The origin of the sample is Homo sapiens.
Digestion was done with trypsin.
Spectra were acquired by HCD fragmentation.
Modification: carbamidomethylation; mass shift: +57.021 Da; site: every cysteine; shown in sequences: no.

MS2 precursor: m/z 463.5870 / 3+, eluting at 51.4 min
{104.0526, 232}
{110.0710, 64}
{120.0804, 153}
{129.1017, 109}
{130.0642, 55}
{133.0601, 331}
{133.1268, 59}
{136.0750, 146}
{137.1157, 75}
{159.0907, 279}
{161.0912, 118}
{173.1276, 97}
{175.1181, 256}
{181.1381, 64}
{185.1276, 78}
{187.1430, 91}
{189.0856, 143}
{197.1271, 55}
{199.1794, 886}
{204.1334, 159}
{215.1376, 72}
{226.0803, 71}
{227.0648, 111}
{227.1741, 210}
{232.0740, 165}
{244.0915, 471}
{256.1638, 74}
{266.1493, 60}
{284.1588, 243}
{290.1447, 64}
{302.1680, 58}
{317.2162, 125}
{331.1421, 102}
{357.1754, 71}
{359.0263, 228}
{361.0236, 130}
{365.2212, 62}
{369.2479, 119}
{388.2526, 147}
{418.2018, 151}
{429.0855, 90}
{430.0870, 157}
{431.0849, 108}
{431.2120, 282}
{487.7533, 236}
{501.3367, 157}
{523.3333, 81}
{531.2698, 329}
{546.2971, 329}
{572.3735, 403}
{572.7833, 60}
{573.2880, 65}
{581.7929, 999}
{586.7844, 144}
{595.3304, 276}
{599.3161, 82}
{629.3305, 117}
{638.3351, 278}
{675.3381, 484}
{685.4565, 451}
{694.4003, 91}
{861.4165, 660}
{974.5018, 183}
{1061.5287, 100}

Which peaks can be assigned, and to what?
175.1181 -> y1+, 290.1447 -> y2+, 418.2018 -> y3+, 546.2971 -> y4+, 675.3381 -> y5+, 861.4165 -> y6+, 431.2120 -> y6++, 974.5018 -> y7+, 487.7533 -> y7++, 1061.5287 -> y8+, 531.2698 -> y8++, 581.7929 -> y9++, 638.3351 -> y10++, 227.1741 -> b2+, 572.7833 -> y9-H2O++, 629.3305 -> y10-H2O++, 199.1794 -> a2+, 161.0912 -> TS-CO internal, 187.1430 -> LT-CO internal, 189.0856 -> TS internal, 197.1271 -> LT-H2O internal, 215.1376 -> LT internal, 244.0915 -> QD internal, 284.1588 -> LTS-H2O internal, 302.1680 -> LTS internal, 159.0907 -> imm(W), 573.2880 -> y9-H2O++ isotope

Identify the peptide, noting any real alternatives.
LLTSLWEKQDR (confidence 99%)

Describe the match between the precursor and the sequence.
The theoretical m/z is 463.5893, which gives an error of -4.9 ppm.

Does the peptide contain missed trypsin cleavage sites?
Yes, 1; the enzyme did not cut after K8.